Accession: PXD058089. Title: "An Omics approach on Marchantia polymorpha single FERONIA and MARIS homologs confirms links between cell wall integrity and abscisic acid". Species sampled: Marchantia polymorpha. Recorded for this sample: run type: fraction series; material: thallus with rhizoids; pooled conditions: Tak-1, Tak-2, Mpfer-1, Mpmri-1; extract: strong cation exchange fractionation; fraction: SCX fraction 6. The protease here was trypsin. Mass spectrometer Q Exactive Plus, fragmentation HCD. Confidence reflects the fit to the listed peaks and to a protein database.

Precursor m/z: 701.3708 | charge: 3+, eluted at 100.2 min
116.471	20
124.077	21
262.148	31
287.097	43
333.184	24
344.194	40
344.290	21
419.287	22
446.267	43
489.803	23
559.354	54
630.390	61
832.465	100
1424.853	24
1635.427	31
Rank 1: DGNPFVLPETTVMAALLASR
Conf.: 0.90
Modifications: none
Precursor mass error: +1.3 ppm
Matched intensity: 71%
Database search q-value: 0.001
Species: Marchantia polymorpha
Order taken from the database: D1-N3, P4-V12, M13-A14, S19-R20
Marked peaks:
116.471	20 ?
124.077	21 ?
262.148	31 y2
287.097	43 b3
333.184	24 y3
344.194	40 int. PFV
344.290	21 ?
419.287	22 ?
446.267	43 y4
489.803	23 ?
559.354	54 y5
630.390	61 y6
832.465	100 y8
1424.853	24 ?
1635.427	31 ?